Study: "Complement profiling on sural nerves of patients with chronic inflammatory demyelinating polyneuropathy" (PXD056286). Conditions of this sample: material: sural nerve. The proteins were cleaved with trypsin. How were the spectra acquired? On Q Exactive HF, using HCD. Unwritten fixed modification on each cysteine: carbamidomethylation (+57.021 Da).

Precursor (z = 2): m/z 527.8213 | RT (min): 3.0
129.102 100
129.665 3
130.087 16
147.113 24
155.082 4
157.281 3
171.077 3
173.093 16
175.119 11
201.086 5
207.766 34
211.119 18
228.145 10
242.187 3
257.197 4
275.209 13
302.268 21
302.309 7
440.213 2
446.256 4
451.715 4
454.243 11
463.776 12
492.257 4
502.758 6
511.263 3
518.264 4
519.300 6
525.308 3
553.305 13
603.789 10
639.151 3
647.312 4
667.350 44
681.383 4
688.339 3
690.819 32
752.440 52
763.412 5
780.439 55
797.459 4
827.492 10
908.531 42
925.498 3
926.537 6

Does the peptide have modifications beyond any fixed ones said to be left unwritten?
Modifications to report: none.

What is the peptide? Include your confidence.
ARPEVNLKK
Confidence: 99%

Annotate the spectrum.
y1 at 147.113, y2 at 275.209, y7 at 827.492, b2 at 228.145, b4 at 454.243, b5 at 553.305, b6 at 667.350, b7 at 780.439, b8 at 908.531, y1-H2O at 129.102, y1-NH3 at 130.087, y2-H2O at 257.197, b2-NH3 at 211.119, b7-NH3 at 763.412, b8-NH3²⁺ at 446.256, a7 at 752.440, prec-NH3²⁺ at 519.300, internal-LK at 242.187, internal-PEVN at 440.213

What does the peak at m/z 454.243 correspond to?
The m/z 454.243 peak is b4, meaning the first 4 residues (ARPE), charge 1+.